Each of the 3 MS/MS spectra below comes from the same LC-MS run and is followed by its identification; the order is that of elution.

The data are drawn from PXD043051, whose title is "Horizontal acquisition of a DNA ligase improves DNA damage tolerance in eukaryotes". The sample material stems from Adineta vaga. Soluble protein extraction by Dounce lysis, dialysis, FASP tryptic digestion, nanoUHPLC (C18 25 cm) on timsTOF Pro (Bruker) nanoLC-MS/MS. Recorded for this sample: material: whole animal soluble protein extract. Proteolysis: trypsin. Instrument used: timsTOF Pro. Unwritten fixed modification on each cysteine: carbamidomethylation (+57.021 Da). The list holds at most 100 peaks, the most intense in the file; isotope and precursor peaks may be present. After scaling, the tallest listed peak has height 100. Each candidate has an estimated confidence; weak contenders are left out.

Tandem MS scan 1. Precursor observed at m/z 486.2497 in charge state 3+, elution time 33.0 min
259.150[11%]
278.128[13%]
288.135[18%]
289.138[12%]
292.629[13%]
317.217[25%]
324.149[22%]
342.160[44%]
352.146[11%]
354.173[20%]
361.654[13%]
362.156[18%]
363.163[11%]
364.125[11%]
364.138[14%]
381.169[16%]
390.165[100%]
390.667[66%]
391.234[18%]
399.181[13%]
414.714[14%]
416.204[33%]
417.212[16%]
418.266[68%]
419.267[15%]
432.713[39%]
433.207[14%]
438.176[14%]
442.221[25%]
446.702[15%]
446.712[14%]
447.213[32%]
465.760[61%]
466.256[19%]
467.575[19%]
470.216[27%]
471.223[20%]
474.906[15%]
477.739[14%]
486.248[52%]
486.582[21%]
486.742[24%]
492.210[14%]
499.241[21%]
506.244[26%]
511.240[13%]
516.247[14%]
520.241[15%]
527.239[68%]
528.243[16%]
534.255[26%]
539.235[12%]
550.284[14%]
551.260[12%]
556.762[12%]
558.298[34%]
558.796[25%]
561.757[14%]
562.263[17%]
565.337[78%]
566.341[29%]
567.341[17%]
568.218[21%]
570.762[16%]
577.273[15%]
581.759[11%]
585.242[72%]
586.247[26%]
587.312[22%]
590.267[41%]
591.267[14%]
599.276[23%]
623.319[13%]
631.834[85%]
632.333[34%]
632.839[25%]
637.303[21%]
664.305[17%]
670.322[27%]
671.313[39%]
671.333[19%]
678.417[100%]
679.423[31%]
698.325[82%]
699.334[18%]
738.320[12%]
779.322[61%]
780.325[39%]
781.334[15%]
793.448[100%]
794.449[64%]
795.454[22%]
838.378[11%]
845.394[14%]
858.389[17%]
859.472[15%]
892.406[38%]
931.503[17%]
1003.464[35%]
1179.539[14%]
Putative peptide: GHFGQHEIFTGVK - good, 90%
Calculated mass: 1455.7259 Da
Mass error: +0.9 ppm
Cleavages seen: 5 of 12
Annotation: 793.448: y7+; 465.760: y8++; 558.298: y10++; 631.834: y11++; 342.160: b3+; 399.181: b4+; 527.239: b5+; 664.305: b6+; 623.319: y11-NH3++; 324.149: b3-H2O+; 381.169: b4-H2O+; 499.241: a5+; 528.243: b5+ M+1; 558.796: y10++ M+1; 632.333: y11++ M+1; 632.839: y11++ M+2; 794.449: y7+ M+1; 795.454: y7+ M+2

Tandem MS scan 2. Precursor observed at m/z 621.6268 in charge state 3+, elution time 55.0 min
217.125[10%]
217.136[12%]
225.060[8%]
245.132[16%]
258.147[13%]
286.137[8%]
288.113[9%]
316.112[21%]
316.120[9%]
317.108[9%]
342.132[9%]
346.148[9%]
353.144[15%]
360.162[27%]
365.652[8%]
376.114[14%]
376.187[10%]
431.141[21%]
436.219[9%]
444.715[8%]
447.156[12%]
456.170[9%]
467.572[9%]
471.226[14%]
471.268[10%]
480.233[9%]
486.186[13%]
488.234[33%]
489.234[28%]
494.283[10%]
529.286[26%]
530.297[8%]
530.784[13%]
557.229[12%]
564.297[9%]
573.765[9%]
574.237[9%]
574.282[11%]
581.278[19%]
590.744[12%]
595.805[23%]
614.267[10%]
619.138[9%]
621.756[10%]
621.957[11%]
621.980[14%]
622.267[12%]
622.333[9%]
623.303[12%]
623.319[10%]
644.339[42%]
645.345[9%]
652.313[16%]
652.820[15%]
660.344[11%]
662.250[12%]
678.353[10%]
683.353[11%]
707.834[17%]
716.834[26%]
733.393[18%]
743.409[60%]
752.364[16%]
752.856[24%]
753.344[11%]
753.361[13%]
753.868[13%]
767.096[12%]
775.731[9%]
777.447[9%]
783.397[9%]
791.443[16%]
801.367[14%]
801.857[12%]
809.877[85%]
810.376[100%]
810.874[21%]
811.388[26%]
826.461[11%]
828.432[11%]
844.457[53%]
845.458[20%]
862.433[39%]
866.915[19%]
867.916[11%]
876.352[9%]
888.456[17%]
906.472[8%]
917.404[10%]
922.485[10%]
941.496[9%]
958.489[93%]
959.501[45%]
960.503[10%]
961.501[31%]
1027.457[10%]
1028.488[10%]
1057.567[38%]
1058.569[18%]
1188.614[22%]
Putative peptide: MLDAEDMVNTVRPDEK - firm, 99%
Calculated mass: 1861.8550 Da
Mass error: +1.9 ppm
Cleavages seen: 11 of 15
Annotation: 488.234: y4+; 644.339: y5+; 743.409: y6+; 844.457: y7+; 958.489: y8+; 1057.567: y9+; 529.286: y9++; 1188.614: y10+; 652.313: y11++; 716.834: y12++; 752.364: y13++; 809.877: y14++; 245.132: b2+; 360.162: b3+; 258.147: y2-H2O+; 707.834: y12-H2O++; 801.367: y14-NH3++; 217.136: a2+; 342.132: int(PDE); 431.141: int(DAED); 447.156: int(AEDM); 471.268: int(NTVR); 645.345: y5+ M+1; 652.820: y11++ M+1; 810.376: y14++ M+1; 810.874: y14++ M+2; 845.458: y7+ M+1; 959.501: y8+ M+1; 960.503: y8+ M+2; 1058.569: y9+ M+1

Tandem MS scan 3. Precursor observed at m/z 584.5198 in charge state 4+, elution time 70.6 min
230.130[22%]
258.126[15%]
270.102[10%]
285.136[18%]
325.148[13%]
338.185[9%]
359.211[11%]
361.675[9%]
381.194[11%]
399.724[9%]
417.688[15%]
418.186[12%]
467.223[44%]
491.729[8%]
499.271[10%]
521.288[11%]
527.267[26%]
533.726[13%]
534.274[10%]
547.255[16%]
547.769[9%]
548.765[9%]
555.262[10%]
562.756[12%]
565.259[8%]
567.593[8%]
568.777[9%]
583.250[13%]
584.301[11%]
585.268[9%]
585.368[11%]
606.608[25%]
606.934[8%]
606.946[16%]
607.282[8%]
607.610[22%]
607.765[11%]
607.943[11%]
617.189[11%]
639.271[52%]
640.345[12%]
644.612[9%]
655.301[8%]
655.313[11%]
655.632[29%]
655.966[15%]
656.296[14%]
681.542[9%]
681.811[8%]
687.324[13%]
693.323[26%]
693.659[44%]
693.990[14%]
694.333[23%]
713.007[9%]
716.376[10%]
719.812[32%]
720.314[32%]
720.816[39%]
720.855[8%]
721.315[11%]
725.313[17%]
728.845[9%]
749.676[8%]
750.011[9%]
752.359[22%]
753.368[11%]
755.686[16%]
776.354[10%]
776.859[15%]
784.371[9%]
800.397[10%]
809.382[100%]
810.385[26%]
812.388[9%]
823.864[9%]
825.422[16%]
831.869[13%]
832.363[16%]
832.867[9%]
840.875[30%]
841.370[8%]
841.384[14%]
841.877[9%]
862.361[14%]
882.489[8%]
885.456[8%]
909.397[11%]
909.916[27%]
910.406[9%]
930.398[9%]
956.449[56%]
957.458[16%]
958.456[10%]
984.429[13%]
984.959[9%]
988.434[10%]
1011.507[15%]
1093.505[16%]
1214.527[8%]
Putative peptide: AWLFHEIGQCHFGLGDYER - good, 90%
Calculated mass: 2334.0640 Da
Mass error: -6.0 ppm
Cleavages seen: 12 of 18
Annotation: 467.223: y3+; 639.271: y5+; 752.359: y6+; 809.382: y7+; 956.449: y8+; 1093.505: y9+; 547.255: y9++; 719.812: y12++; 776.354: y13++; 840.875: y14++; 909.397: y15++; 606.608: y15+++; 655.632: y16+++; 693.323: y17+++; 258.126: b2+; 784.371: b6+; 831.869: y14-H2O++; 832.363: y14-NH3++; 681.811: b11-NH3++; 230.130: a2+; 584.301: int(WLFH); 606.946: y15+++ M+1; 607.282: y15+++ M+2; 655.966: y16+++ M+1; 656.296: y16+++ M+2; 693.659: y17+++ M+1; 693.990: y17+++ M+2; 720.314: y12++ M+1; 720.816: y12++ M+2; 721.315: y12++ M+3; 753.368: y6+ M+1; 776.859: y13++ M+1; 810.385: y7+ M+1; 832.867: y14-NH3++ M+1; 841.370: y14++ M+1; 841.384: y14++ M+1; 841.877: y14++ M+2; 957.458: y8+ M+1; 958.456: y8+ M+2